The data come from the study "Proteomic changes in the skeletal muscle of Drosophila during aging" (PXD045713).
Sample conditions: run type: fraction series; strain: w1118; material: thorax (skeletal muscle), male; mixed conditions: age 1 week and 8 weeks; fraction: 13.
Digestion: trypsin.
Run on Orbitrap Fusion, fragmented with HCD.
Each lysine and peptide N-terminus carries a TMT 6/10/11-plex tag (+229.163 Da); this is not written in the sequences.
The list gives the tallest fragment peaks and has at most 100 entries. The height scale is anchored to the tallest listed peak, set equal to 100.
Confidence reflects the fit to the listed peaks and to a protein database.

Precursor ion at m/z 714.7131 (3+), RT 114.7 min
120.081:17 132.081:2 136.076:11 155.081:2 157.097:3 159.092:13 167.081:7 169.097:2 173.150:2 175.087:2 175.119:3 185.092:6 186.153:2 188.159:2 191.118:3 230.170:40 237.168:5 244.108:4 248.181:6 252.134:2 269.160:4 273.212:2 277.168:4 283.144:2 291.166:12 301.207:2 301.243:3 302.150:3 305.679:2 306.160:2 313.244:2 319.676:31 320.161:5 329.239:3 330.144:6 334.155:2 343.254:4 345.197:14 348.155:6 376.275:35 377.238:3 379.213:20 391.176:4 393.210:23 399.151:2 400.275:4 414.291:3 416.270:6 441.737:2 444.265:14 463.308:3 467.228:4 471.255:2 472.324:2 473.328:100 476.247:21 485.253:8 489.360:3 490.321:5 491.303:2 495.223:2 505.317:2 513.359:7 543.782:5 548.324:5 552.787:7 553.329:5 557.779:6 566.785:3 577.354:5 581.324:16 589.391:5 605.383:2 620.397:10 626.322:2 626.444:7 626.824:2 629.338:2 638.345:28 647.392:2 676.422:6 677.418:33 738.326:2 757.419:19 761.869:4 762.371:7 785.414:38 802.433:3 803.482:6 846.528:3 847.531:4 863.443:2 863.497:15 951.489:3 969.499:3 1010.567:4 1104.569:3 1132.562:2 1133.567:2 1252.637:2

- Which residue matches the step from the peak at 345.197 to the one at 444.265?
  The residue mass of valine (V) is 99.068, which matches the gap of 99.068.

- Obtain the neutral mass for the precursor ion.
  Taking the proton mass 1.00728 off the m/z and then multiplying by 3 gives 2141.117 Da.

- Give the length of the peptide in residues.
  The peptide is 14 residues long.

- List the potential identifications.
  DVHGFPSYFWGFPK
Match probability: 99%
Lower-ranked matches: none

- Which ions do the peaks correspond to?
  376.275 y1 | 473.328 y2 | 237.168 y2(2+) | 620.397 y3 | 677.418 y4 | 863.497 y5 | 1010.567 y6 | 345.197 b1 | 444.265 b2 | 581.324 b3 | 291.166 b3(2+) | 638.345 b4 | 319.676 b4(2+) | 785.414 b5 | 393.210 b5(2+) | 441.737 b6(2+) | 969.499 b7 | 485.253 b7(2+) | 1132.562 b8 | 566.785 b8(2+) | 761.869 b11(2+) | 951.489 b7-H2O | 476.247 b7-H2O(2+) | 557.779 b8-H2O(2+) | 416.270 a2 | 553.329 a3 | 757.419 a5 | 1104.569 a8 | 157.097 internal-PS-CO | 167.081 internal-PS-H2O | 185.092 internal-PS | 244.108 internal-WG | 302.150 internal-GFP | 306.160 internal-FW-CO | 330.144 internal-PSY-H2O | 334.155 internal-FW | 348.155 internal-PSY | 391.176 internal-FWG | 495.223 internal-FPSY | 738.326 internal-PSYFWG | 120.081 immonium F | 136.076 immonium Y | 159.092 immonium W | 230.170 intact tag | 1133.567 b8+i

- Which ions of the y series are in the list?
  y1, y2, y3, y4, y5 and y6.